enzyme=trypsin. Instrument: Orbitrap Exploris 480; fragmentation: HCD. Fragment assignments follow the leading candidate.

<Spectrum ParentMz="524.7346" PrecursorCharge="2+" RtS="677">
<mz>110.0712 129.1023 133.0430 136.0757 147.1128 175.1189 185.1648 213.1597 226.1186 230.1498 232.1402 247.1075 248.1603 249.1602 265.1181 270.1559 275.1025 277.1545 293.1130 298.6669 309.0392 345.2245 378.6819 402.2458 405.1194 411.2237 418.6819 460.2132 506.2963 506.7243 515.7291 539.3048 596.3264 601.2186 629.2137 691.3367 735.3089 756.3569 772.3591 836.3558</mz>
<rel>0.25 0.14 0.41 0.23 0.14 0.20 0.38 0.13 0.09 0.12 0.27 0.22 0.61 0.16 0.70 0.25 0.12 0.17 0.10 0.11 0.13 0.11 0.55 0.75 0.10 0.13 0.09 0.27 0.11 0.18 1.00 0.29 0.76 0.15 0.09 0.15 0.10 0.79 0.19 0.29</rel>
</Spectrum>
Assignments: {"110.0712": "immonium H", "133.0430": "immonium C(cam)", "136.0757": "immonium Y", "175.1189": "y1", "232.1402": "y2", "265.1181": "a2", "270.1559": "y5++", "275.1025": "b2-H2O", "293.1130": "b2", "298.6669": "y6++", "345.2245": "y3", "378.6819": "y7++", "402.2458": "y4", "460.2132": "y8++", "515.7291": "parent-H2O++", "539.3048": "y5", "596.3264": "y6", "629.2137": "b5-H2O", "756.3569": "y7"}
Suggested sequence: EYC[Carbamidomethyl]GHGIGR (99%)
PTMs: carbamidomethylation on C3
Molecular formula: C43H65N15O14S
Mass error: -0.9 ppm
Backbone bonds with an ion: 8 of 8
Order not shown by the fragments: none